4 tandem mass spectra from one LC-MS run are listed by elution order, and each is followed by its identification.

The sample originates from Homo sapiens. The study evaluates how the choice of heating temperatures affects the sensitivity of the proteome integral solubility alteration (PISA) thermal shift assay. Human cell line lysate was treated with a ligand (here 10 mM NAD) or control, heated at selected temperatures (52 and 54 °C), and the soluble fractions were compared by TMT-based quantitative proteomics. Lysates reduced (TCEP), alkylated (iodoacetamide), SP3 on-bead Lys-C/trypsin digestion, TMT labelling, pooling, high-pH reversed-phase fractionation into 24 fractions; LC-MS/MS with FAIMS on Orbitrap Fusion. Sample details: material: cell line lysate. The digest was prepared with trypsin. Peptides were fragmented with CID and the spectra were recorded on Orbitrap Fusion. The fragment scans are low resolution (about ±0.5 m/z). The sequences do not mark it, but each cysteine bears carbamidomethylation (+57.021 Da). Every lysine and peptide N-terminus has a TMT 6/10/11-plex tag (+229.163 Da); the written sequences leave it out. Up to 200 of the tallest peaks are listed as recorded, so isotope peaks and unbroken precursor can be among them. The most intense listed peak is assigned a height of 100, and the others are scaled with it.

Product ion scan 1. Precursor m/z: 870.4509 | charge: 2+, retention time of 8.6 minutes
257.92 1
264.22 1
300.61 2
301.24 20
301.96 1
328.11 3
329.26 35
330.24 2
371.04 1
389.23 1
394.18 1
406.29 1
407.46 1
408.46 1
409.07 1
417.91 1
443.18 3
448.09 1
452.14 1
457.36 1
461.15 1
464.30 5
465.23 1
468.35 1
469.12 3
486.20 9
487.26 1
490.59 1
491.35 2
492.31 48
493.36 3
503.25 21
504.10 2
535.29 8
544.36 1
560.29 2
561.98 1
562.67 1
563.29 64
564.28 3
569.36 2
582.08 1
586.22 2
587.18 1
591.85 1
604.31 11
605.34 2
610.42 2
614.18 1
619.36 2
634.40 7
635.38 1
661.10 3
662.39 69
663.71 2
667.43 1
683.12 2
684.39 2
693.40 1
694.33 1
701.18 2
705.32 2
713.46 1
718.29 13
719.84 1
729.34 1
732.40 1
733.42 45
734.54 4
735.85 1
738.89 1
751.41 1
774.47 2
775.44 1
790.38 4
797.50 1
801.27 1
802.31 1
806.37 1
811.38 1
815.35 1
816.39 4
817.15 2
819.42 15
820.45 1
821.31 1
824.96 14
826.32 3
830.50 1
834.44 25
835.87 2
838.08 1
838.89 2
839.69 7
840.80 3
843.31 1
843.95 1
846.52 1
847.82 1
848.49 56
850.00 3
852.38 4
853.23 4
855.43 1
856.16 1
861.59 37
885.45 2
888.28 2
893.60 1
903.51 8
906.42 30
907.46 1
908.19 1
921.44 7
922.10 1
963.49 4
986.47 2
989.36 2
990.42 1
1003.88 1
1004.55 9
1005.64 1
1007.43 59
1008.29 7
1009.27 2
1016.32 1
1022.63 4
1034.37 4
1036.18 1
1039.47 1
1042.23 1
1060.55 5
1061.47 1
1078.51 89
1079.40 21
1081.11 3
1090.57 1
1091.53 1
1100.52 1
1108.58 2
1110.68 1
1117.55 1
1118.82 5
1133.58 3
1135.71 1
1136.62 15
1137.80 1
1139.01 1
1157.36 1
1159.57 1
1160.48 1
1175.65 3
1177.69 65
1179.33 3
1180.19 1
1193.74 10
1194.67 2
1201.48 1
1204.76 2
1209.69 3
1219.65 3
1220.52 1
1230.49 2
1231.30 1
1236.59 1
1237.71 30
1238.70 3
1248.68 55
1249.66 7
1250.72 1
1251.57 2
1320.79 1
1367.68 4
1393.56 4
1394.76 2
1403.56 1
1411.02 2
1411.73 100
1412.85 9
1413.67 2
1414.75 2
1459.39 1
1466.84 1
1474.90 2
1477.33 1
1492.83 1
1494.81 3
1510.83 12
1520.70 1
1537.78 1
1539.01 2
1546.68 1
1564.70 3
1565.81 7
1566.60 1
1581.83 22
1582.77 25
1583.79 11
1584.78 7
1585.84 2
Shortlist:
1. VYAVATSTNTPCAR | secure
Chemical formula: C71[13C]4H123N20[15N]O24S
Observed mass: 1738.887 Da
Labelled peaks: 301.24 [a1] | 329.26 [b1] | 464.30 [a2] | 486.20 [y4-NH3] | 487.26 [y4-NH3 M+1] | 492.31 [b2] | 493.36 [b2 M+1] | 503.25 [y4] | 504.10 [y4 M+1] | 535.29 [a3] | 563.29 [b3] | 564.28 [b3 M+1] | 604.31 [y5] | 605.34 [y5 M+1] | 634.40 [a4] | 662.39 [b4] | 718.29 [y6] | 733.42 [b5] | 734.54 [b5 M+1] | 819.42 [y7] | 820.45 [y7 M+1] | 834.44 [b6] | 861.59 [precursor-H2O 2+] | 903.51 [b7-H2O] | 906.42 [y8] | 907.46 [y8 M+1] | 921.44 [b7] | 989.36 [y9-H2O] | 1004.55 [b8-H2O] | 1005.64 [b8-H2O M+1] | 1007.43 [y9] | 1008.29 [y9 M+1] | 1022.63 [b8] | 1060.55 [y10-H2O] | 1078.51 [y10] | 1079.40 [y10 M+1] | 1136.62 [b9] | 1137.80 [b9 M+1] | 1177.69 [y11] | 1209.69 [a10] | 1219.65 [b10-H2O] | 1220.52 [b10-H2O M+1] | 1237.71 [b10] | 1238.70 [b10 M+1] | 1248.68 [y12] | 1249.66 [y12 M+1] | 1411.73 [y13] | 1412.85 [y13 M+1] | 1494.81 [b12] | 1565.81 [b13]

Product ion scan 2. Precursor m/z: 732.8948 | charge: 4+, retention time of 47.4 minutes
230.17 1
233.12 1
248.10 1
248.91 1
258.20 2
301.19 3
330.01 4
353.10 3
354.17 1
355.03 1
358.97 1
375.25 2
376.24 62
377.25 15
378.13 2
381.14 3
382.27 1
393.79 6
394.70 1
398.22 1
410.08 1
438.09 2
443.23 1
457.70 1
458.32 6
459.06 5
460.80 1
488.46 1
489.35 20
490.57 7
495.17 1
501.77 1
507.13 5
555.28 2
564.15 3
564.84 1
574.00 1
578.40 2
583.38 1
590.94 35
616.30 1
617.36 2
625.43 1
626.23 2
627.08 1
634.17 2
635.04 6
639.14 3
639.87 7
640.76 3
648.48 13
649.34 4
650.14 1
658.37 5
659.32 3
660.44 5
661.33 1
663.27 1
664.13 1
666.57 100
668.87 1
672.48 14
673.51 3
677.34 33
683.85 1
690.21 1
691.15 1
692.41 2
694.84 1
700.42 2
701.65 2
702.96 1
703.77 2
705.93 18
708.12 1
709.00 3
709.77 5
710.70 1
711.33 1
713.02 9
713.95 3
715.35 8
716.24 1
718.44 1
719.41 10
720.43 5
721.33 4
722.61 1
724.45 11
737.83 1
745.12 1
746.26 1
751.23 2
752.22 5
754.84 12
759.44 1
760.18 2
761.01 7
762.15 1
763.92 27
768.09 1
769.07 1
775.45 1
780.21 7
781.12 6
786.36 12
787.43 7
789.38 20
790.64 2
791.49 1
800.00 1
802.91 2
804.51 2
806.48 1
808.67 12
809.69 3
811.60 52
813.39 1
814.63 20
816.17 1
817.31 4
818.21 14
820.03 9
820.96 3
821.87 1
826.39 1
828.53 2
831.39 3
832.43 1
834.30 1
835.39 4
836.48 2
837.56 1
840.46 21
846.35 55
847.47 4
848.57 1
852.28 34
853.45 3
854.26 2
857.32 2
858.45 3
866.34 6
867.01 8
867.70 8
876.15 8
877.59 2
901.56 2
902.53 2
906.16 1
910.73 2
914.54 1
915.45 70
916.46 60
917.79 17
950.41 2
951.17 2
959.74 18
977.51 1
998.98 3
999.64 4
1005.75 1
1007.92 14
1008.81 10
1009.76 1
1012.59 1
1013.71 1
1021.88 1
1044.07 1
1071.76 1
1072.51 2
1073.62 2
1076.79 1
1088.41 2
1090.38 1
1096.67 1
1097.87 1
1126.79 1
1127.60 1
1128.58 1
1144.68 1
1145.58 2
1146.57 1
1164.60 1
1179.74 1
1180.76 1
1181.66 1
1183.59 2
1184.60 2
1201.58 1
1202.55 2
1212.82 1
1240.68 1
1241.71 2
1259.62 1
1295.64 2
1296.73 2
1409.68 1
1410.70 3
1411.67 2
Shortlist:
1. APPYQEPPWGGPATAPYSLETLK | secure
Chemical formula: C132[13C]8H208N28[15N]2O38
Observed mass: 2927.550 Da
Labelled peaks: 301.19 [b1] | 376.24 [y1] | 377.25 [y1 M+1] | 489.35 [y2] | 648.48 [b9 2+] | 658.37 [b4] | 719.41 [y4] | 720.43 [y4 M+1] | 786.36 [b5] | 787.43 [b5 M+1] | 789.38 [b13 2+ or y13 2+] | 808.67 [y14-H2O 2+] | 814.63 [y5-H2O] | 910.73 [y15 2+] | 915.45 [b6] | 1007.92 [y17 2+]

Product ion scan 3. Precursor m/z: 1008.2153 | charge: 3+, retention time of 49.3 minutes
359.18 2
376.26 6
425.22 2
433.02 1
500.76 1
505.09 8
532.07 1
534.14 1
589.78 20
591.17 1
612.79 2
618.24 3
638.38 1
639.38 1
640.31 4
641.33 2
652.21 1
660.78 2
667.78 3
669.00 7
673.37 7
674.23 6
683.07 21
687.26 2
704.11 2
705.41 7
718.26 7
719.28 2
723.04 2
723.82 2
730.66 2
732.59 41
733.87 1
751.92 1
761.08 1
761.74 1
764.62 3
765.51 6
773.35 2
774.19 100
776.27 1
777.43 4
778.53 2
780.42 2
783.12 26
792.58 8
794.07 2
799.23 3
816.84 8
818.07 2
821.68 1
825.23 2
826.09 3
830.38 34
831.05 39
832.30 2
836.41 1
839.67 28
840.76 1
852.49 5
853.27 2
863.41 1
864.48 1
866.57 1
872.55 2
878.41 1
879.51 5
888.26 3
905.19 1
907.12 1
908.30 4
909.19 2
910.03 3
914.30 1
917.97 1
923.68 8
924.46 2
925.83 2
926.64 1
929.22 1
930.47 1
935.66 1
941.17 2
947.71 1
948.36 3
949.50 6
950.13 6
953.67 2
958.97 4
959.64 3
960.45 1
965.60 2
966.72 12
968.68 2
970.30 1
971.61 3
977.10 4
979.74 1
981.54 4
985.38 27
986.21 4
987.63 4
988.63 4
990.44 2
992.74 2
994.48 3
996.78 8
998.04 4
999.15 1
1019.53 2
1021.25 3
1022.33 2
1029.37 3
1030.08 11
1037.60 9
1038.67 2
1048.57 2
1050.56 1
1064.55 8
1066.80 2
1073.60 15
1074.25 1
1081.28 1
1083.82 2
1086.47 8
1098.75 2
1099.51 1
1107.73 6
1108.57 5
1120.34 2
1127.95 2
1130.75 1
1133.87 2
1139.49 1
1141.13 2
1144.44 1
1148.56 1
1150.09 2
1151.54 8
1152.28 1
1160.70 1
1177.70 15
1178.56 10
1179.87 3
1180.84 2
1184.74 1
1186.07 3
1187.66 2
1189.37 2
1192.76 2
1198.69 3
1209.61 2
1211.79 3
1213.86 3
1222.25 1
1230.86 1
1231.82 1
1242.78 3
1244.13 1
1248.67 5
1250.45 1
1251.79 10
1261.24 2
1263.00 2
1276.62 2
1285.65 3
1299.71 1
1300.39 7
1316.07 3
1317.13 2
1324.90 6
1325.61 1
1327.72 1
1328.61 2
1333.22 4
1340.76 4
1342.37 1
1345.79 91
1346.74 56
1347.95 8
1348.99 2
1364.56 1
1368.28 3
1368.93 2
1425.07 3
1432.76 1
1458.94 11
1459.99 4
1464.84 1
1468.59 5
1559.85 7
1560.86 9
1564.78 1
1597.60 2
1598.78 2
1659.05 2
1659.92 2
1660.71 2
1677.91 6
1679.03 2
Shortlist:
1. EPAIHSEGQWVTLPAPLDTINVHLR | secure
Chemical formula: C134[13C]4H217N36[15N]O39
Observed mass: 3021.624 Da
Labelled peaks: 589.78 [b9 2+ or y10 2+] | 640.31 [b4] | 641.33 [b4 M+1] | 673.37 [y12 2+] | 683.07 [b10 2+] | 732.59 [b11 2+] | 774.19 [b12-H2O 2+] | 777.43 [b5] | 778.53 [b5 M+1] | 783.12 [b12 2+] | 830.38 [y15 2+] | 839.67 [b13 2+] | 852.49 [y7] | 949.50 [y8-H2O] | 1177.70 [y10] | 1345.79 [y12] | 1346.74 [y12 M+1] | 1368.28 [b23 2+] | 1458.94 [y13] | 1459.99 [y13 M+1] | 1559.85 [y14] | 1659.05 [y15] | 1659.92 [y15 M+1] | 1677.91 [b13] | 1679.03 [b13 M+1]

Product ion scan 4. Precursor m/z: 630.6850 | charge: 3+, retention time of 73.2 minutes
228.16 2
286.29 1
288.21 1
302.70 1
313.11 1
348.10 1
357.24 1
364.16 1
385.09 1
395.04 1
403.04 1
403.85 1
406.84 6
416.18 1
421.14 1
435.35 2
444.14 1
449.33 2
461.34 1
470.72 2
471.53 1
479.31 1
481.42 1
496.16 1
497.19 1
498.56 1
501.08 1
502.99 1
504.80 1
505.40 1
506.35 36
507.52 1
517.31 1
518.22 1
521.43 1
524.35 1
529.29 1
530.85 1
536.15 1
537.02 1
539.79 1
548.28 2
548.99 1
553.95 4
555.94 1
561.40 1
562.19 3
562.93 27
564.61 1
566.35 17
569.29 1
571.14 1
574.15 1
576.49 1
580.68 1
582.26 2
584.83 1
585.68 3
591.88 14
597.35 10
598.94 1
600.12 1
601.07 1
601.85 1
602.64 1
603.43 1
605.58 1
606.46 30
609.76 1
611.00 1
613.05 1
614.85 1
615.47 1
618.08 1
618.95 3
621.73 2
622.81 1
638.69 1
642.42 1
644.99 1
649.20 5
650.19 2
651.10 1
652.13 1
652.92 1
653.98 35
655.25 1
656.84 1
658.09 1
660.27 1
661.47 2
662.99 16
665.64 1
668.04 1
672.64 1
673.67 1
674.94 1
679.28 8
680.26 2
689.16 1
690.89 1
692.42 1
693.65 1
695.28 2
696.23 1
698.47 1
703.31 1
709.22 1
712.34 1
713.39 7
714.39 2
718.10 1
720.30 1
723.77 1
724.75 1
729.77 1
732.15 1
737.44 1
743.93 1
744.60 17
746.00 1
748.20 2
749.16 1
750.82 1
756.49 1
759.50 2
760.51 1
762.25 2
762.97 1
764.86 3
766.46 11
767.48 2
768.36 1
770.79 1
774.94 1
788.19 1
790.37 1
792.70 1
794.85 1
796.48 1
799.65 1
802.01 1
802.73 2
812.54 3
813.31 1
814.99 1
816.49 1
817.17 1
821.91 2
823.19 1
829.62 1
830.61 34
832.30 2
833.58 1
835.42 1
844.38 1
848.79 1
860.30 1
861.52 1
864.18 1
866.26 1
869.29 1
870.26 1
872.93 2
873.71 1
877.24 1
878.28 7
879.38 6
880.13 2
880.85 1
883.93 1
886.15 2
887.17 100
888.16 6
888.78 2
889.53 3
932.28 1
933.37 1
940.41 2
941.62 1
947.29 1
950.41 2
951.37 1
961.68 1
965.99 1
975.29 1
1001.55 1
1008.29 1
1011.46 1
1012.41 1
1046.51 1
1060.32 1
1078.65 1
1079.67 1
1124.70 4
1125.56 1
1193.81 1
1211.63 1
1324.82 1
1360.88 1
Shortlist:
1. ADPSIVQALSLYDGLV | probable
Chemical formula: C83[13C]4H141N18[15N]O27
Observed mass: 1889.033 Da
Labelled peaks: 506.35 [b8 2+] | 548.28 [y5-H2O] | 553.95 [b9-H2O 2+] | 562.93 [b9 2+] | 566.35 [y5] | 597.35 [b10-H2O 2+] | 606.46 [b10 2+] | 653.98 [b11-H2O 2+] | 661.47 [y6-H2O] | 662.99 [b11 2+] | 679.28 [y6] | 680.26 [y6 M+1] | 713.39 [b5] | 714.39 [b5 M+1] | 744.60 [b12 2+] | 766.46 [y7] | 767.48 [y7 M+1] | 812.54 [b6] | 830.61 [b14 2+] | 887.17 [b15 2+] | 1124.70 [b9] | 1125.56 [b9 M+1]